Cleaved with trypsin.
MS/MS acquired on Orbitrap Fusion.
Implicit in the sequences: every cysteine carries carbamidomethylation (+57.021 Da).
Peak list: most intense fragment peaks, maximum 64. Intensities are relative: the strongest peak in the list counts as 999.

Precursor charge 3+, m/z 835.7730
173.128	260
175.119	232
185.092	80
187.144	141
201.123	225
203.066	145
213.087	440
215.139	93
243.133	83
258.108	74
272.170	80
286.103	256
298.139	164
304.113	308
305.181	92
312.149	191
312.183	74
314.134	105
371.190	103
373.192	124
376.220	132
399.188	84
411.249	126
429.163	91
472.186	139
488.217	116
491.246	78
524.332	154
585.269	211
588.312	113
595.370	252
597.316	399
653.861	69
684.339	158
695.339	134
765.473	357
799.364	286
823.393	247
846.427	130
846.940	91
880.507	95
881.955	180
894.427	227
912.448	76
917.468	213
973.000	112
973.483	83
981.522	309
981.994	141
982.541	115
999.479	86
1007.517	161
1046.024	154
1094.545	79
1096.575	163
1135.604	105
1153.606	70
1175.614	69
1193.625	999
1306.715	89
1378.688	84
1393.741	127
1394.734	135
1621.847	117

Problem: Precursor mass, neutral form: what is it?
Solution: 2504.297 Da, from (m/z − 1.00728) × 3.

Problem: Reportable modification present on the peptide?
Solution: No, none to report.

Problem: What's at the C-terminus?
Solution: It is arginine (R).

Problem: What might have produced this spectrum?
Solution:
1. VTPDVCLVDLSLPDTDGLALVHR - near certain

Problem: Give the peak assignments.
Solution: 1193.625 [y11], 597.316 [y11^2+], 765.473 [y7], 173.128 [a2], 595.370 [y5], 175.119 [y1], 201.123 [b2], 585.269 [int. PDVCL], 1096.575 [y10], 684.339 [int. PDVCLV], 524.332 [y4], 472.186 [int. PDVC], 1394.734 [y13 13C], 1393.741 [y13], 411.249 [y3], 373.192 [int. VCL], 1621.847 [y15], 488.217 [int. DVCL], 588.312 [y11-18^2+], 314.134 [int. TPD], 880.507 [y8], 429.163 [int. PDTD], 1306.715 [y12], 999.479 [b9], 1094.545 [b10-18], 312.183 [y2], 653.861 [y12^2+], 1175.614 [y11-18]
Likely also present: SDTLEQAAAELNEKLAGAGFDASAK [z=3] - 203.066 [b2], 304.113 [b3], 305.181 [y3], 376.220 [y4], 491.246 [y5], 695.339 [y7], 823.393 [y9], 894.427 [y10], 1007.517 [y11], 1135.604 [y12], 1378.688 [y14]